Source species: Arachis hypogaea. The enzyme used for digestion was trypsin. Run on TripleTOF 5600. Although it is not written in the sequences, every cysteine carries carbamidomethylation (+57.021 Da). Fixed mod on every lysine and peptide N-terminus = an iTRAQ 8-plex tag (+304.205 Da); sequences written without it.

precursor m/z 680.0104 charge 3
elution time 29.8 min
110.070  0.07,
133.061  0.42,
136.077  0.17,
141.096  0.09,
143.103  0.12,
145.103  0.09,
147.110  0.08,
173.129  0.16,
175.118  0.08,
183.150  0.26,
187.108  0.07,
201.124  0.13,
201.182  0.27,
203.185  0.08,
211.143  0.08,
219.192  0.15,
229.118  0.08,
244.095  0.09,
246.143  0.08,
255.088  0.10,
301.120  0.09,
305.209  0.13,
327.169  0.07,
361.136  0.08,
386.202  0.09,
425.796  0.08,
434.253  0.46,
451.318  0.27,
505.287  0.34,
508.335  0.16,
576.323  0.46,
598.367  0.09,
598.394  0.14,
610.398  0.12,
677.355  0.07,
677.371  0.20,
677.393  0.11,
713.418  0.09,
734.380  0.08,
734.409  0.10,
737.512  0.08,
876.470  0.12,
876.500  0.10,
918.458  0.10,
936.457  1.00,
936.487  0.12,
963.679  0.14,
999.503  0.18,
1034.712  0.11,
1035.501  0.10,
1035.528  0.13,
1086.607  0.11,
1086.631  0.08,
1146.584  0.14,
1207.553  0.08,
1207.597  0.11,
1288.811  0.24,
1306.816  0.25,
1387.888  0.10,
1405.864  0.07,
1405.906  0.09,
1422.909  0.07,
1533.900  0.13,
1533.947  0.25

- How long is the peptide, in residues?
  Residues: 18.

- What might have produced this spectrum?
  EAATGSDVGDQLGSLSLN
ID confidence: 99%

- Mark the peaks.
  b7 at 936.457, b3 at 576.323, b1 at 434.253, y1 at 133.061, b2 at 505.287, b4 at 677.371, tag ion at 305.209, b8 at 1035.528, b5 at 734.409, b7-H2O at 918.458, internal-QLGS at 386.202, y2 at 246.143, b10 at 1207.553, y2-NH3 at 229.118, internal-TGSD at 361.136